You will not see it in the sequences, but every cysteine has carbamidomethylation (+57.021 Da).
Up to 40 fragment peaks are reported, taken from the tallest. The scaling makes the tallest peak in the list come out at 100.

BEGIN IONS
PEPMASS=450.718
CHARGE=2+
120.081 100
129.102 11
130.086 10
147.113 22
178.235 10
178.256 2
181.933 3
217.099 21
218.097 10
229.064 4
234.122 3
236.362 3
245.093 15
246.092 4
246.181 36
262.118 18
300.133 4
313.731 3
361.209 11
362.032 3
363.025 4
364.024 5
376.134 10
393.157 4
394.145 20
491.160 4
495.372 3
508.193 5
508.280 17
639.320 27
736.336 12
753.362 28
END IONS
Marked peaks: 147.11: y1+ +K; 246.18: y2+ +V; 361.21: y3+ +D; 508.28: y4+ +F; 639.32: y5+ +M; 753.36: y6+ +N; 262.12: b2+ +FN; 393.16: b3+ +M; 129.10: y1-H2O+; 130.09: y1-NH3+; 736.34: y6-NH3+; 245.09: b2-NH3+; 376.13: b3-NH3+; 234.12: a2+; 218.10: int(NM-CO); 246.09: int(NM); 394.15: int(MFD); 120.08: imm F
Sequences that fit:
  FNMFDVK (99%)
Mods: none
Chemical formula: C42H61N9O11S
Share of listed intensity explained: 83%
Cleavages seen: 6 of 6
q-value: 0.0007
Source protein: Luciferin 4-monooxygenase-like (LOC113493425, A0A7E5VFZ4)
Protein's organism: Trichoplusia ni
Order taken from the database: none

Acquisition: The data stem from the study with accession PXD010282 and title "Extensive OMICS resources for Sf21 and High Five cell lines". Species listed for the study: Spodoptera frugiperda and Trichoplusia ni. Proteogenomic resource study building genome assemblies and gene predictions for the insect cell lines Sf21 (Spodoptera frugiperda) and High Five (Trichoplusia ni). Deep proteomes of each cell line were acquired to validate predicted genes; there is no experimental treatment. Sample conditions: strain: High Five; material: cells; extract: tryptic peptides, high pH reversed-phase prefractionated; method: MaxQuant Andromeda peak list, HCD FTMS. The protease used was trypsin. Note that fragments of known charge are reported as if singly charged.